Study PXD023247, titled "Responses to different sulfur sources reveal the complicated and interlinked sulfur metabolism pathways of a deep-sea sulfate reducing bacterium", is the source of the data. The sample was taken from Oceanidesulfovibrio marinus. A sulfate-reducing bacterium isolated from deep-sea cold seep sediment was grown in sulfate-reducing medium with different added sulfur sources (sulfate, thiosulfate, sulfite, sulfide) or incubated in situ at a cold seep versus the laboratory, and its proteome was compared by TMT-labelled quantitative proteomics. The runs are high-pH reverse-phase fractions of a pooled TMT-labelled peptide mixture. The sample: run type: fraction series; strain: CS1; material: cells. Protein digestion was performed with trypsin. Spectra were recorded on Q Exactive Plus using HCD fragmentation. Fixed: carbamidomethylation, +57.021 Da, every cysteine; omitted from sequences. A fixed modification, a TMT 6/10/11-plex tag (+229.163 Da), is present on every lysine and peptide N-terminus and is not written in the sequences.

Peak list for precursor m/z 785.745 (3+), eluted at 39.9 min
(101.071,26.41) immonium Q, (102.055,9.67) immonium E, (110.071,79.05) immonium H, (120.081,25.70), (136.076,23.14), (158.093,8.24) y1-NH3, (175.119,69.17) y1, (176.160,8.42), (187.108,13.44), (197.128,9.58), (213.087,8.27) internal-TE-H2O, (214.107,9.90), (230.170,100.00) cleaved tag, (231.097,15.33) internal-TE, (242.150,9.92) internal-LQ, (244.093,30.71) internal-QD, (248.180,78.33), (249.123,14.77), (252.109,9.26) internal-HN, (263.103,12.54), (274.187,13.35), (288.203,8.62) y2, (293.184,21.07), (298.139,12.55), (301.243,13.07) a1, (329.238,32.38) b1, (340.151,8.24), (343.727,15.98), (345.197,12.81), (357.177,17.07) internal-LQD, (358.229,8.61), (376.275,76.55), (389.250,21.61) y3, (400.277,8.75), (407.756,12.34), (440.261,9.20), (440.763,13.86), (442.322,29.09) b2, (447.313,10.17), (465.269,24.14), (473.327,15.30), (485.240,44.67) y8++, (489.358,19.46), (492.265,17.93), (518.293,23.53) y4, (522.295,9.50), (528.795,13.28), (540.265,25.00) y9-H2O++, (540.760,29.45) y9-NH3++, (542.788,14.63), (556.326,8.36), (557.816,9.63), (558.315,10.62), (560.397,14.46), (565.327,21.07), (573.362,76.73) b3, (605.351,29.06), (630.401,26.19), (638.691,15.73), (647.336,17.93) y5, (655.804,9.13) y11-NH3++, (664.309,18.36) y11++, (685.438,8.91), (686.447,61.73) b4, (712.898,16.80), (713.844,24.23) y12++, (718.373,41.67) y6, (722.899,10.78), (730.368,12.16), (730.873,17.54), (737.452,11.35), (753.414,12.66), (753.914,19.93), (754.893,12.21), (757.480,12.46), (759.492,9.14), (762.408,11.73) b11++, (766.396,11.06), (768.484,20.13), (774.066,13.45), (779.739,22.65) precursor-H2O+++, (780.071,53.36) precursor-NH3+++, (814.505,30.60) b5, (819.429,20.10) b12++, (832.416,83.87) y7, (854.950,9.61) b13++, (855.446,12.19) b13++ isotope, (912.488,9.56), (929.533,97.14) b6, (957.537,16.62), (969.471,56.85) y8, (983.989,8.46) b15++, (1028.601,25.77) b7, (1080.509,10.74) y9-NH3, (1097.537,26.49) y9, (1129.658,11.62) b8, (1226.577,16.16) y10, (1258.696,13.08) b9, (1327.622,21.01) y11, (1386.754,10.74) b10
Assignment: VLMLQDVTEQHNAEETIR
ID confidence: firm
Next best: none
Modifications: only the fixed ones
Formula: C97[13C]4H168N27[15N]O34S
Theoretical neutral mass: 2354.2103 Da
Share of listed intensity explained: 61%
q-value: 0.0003
Cleavage: one end was not made by the enzyme
Residues the ladder does not order: none